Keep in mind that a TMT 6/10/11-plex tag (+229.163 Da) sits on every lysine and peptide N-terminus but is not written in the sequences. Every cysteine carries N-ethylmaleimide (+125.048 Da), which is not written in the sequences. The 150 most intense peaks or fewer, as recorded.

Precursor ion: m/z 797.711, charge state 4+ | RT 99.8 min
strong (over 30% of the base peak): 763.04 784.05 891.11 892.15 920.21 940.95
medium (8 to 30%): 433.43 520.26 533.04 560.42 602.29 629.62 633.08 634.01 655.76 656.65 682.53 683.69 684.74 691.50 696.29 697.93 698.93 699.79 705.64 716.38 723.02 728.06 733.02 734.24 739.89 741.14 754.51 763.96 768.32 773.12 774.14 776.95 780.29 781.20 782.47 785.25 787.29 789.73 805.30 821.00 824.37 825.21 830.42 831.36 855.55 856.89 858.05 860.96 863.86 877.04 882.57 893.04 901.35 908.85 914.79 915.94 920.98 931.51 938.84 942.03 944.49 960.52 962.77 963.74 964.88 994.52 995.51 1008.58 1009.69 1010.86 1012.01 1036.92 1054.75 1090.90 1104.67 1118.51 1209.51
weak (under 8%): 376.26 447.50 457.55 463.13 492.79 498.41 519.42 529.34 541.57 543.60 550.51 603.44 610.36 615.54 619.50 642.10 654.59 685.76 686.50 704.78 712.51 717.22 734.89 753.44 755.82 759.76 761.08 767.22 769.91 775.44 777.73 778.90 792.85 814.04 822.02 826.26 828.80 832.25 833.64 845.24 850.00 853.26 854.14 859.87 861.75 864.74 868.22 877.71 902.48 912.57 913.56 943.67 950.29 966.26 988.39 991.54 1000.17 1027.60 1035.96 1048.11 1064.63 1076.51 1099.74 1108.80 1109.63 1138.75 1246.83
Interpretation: SQSAINTWFTDLAGTKPLTHLAK - very strong, 99%
Modified residues: only the fixed ones | Molecular formula: C137[13C]12H238N33[15N]3O40 | Bonds covered: 8 of 22 | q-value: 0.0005 | From protein: Mediator of RNA polymerase II transcription subunit 12 (Med12, A2AGH6) | Protein positions: 109-131 | Species: Mus musculus | Measured neutral mass: 3186.815 Da
Assignments: 830.42 b6; 741.14 b11^2+; 831.36 b6 isotope; 962.77 y14^2+; 931.51 b7; 1008.58 y7; 716.38 b5; 560.42 y3; 1090.90 b16^2+; 376.26 y1

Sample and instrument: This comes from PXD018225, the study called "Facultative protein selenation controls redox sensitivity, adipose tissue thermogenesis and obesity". Species of origin: Mus musculus. The digestion used trypsin. For these measurements the instrument was LTQ Orbitrap Velos and fragmentation was done by CID. Expect fragment mass errors of up to 0.5 m/z.